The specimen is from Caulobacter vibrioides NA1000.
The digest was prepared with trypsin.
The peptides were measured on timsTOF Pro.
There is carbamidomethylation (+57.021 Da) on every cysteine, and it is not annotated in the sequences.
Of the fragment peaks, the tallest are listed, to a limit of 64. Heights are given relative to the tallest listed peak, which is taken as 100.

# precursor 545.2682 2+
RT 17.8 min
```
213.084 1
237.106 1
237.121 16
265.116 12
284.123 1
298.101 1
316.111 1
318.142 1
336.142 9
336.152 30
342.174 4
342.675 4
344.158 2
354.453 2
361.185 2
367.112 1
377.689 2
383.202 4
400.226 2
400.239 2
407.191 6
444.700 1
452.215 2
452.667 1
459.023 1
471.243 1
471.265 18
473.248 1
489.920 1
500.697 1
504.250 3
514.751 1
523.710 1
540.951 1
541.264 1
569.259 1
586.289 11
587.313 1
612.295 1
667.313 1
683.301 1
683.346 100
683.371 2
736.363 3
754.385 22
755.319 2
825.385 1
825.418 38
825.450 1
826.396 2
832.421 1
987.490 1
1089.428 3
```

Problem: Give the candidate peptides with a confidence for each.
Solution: TYAAPDAPAGR, probability 99%

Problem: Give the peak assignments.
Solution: y7 683.346 | y9 825.418 | b3 336.152 | y8 754.385 | y5 471.265 | a2 237.121 | b2 265.116 | y6 586.289 | b4 407.191 | y7²⁺ 342.174 | y4-NH3 383.202 | y8-H2O 736.363 | b5 504.250 | y4 400.226 | y8²⁺ 377.689 | APD internal 284.123 | y6-NH3 569.259 | b3-H2O 318.142 | PD internal 213.084

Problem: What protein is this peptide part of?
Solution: Acetolactate synthase (CCNA_00397, A0A0H3C5S6), residues 324 to 334.